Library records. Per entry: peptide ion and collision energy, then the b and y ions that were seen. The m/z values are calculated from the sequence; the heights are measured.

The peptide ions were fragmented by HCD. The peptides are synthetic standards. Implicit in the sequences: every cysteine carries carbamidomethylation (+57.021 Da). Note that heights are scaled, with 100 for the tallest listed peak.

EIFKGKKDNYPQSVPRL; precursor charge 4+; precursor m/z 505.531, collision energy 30
132.1019 12 y1
193.1315 6 y3^2
235.1428 1 b6^3
243.1339 6 b2
288.2030 2 y2
385.2558 100 y3
398.7374 6 y7^2
440.9031 5 b11^3
482.2684 2 y12^3
484.3242 11 y4
537.2905 2 y9^2
571.3562 48 y5
592.9967 4 y15^3
594.8040 4 y10^2
612.3246 9 b10^2
630.6914 2 y16^3
660.8510 7 b11^2
699.4148 6 y6
724.8802 6 b12^2
768.3963 11 b13^2

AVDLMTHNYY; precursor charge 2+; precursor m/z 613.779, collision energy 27
171.1128 80 b2
182.0812 48 y1
286.1397 94 b3
345.1445 9 y2
399.2238 18 b4
441.7105 2 b8^2
459.1874 4 y3
471.2129 2 y7^2
523.2422 6 b9^2
530.2643 4 b5
578.2606 2 y9^2
596.2463 25 y4
631.3120 2 b6
697.2940 35 y5
768.3709 4 b7
828.3345 42 y6
882.4138 28 b8
941.4186 23 y7
1045.4772 27 b9
1056.4456 100 y8
1155.5139 3 y9

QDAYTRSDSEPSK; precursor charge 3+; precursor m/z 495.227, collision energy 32
147.1128 26 y1
166.1024 2 y3^2
234.1448 15 y2
244.0928 5 b2
315.1299 2 b3
331.1976 70 y3
411.6907 1 b7^2
453.2198 12 y8^2
503.7436 100 y9^2
547.2722 16 y5
585.2753 65 y10^2
620.7938 45 y11^2
625.7678 2 b11^2
662.2991 3 y6
669.2839 7 b12^2
678.3073 21 y12^2
749.3312 6 y7
1153.4756 1 b10

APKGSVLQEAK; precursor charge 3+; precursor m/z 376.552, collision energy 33
147.1128 65 y1
169.0972 14 b2
218.1499 74 y2
221.1264 2 b5^2
294.6712 2 y5^2
297.1921 11 b3
327.2027 3 b7^2
347.1925 28 y3
354.2136 14 b4
416.2322 4 y8^2
475.2511 51 y4
480.2797 7 y9^2
528.8060 3 y10^2
540.3140 100 b6
588.3351 39 y5
653.3981 10 b7
774.4356 2 y7
831.4570 17 y8
959.5520 3 y9

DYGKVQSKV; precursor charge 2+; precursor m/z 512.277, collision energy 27
118.0863 6 y1
246.1812 12 y2
279.0975 38 b2
333.2133 16 y3
336.1190 6 b3
344.7213 3 y6^2
373.2320 39 y7^2
453.7376 25 b8^2
454.7636 100 y8^2
461.2718 15 y4
464.2140 7 b4
560.3402 36 y5
563.2824 13 b5
688.4352 10 y6
691.3409 23 b6
745.4567 95 y7
778.3730 21 b7
906.4680 8 b8

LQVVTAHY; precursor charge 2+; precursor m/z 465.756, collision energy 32
182.0812 4 y1
242.1499 78 b2
295.6503 2 y5^2
319.1401 100 y2
341.2183 8 b3
390.1772 24 y3
409.2138 14 y7^2
491.2249 38 y4
590.2933 34 y5
689.3617 47 y6
817.4203 4 y7

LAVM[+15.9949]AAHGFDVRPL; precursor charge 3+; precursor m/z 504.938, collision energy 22
185.1284 30 b2
284.1969 4 b3
355.6863 3 b7^2
431.2323 2 b4
470.7536 3 y8^2
484.3242 9 y4
506.2722 3 y9^2
515.2448 3 b10^2
541.7907 8 y10^2
599.3511 3 y5
615.3084 33 y11^2
664.8427 100 y12^2
700.3612 56 y13^2
803.4410 3 y7